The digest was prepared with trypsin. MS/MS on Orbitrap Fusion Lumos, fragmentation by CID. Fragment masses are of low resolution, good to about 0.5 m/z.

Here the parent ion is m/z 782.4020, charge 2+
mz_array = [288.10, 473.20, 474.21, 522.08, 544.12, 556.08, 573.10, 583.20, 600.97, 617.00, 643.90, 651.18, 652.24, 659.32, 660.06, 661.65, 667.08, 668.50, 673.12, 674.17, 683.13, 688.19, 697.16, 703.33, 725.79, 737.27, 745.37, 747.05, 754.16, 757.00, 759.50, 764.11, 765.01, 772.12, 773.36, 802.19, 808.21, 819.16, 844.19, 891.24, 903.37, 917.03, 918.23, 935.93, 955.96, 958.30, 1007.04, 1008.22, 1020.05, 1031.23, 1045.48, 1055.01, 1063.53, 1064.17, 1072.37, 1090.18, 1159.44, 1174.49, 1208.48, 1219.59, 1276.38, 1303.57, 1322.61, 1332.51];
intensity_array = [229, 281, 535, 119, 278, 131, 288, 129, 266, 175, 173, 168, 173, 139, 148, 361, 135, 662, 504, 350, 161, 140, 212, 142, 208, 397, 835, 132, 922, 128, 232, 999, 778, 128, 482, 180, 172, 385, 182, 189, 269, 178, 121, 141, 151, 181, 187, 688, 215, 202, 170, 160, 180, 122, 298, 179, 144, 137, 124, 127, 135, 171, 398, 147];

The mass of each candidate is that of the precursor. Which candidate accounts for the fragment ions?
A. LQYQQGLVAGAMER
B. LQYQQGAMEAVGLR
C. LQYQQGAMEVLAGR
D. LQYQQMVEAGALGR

Option D. Compare the matched b and y ions: 6 for A, 10 for B, 8 for C and 14 for D.

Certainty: 99%
Fragment ions: 673.12 is y7 | 773.36 is parent-H2O++ | 1322.61 is y12 | 661.65 is y12++ | 473.20 is y5 | 544.12 is y6 | 903.37 is y9 | 725.79 is y13++ | 1031.23 is y10 | 891.24 is b7 | 1332.51 is b12 | 1159.44 is y11 | 772.12 is y8 | 1219.59 is b11